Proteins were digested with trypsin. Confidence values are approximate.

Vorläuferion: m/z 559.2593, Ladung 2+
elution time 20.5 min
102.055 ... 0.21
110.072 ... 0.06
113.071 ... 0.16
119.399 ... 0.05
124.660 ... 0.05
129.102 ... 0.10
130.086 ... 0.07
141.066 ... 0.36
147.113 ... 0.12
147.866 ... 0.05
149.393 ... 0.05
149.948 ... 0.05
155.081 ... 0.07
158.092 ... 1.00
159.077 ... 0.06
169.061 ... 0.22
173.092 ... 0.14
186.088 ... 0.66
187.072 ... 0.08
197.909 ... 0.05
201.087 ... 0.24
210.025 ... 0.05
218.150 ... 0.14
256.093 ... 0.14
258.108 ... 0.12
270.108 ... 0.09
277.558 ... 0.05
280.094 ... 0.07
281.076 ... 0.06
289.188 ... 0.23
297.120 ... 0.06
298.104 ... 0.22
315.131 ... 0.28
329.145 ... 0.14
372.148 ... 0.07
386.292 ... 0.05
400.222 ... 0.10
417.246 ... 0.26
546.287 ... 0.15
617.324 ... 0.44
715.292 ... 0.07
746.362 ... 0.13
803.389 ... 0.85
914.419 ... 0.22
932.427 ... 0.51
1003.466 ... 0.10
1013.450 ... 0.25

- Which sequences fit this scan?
  NAEGEAEQAAK (confidence 99%)

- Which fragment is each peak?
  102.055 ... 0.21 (imm(E))
110.072 ... 0.06 (?)
113.071 ... 0.16 (?)
119.399 ... 0.05 (?)
124.660 ... 0.05 (?)
129.102 ... 0.10 (y1-H2O)
130.086 ... 0.07 (y1-NH3)
141.066 ... 0.36 (?)
147.113 ... 0.12 (y1)
147.866 ... 0.05 (?)
149.393 ... 0.05 (?)
149.948 ... 0.05 (?)
155.081 ... 0.07 (?)
158.092 ... 1.00 (a2)
159.077 ... 0.06 (internal EG-CO)
169.061 ... 0.22 (b2-NH3)
173.092 ... 0.14 (internal AE-CO)
186.088 ... 0.66 (b2)
187.072 ... 0.08 (internal EG)
197.909 ... 0.05 (?)
201.087 ... 0.24 (internal AE)
210.025 ... 0.05 (?)
218.150 ... 0.14 (y2)
256.093 ... 0.14 (?)
258.108 ... 0.12 (internal EQ)
270.108 ... 0.09 (?)
277.558 ... 0.05 (?)
280.094 ... 0.07 (?)
281.076 ... 0.06 (?)
289.188 ... 0.23 (y3)
297.120 ... 0.06 (b3-H2O)
298.104 ... 0.22 (b3-NH3)
315.131 ... 0.28 (b3)
329.145 ... 0.14 (internal AEQ)
372.148 ... 0.07 (b4)
386.292 ... 0.05 (?)
400.222 ... 0.10 (y4-NH3)
417.246 ... 0.26 (y4)
546.287 ... 0.15 (y5)
617.324 ... 0.44 (y6)
715.292 ... 0.07 (?)
746.362 ... 0.13 (y7)
803.389 ... 0.85 (y8)
914.419 ... 0.22 (y9-H2O)
932.427 ... 0.51 (y9)
1003.466 ... 0.10 (y10)
1013.450 ... 0.25 (?)

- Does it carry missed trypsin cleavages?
  Missed sites: 0.

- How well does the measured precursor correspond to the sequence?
  Calc. m/z 559.2596, error -0.6 ppm.

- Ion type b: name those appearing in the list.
  b2, b3 and b4.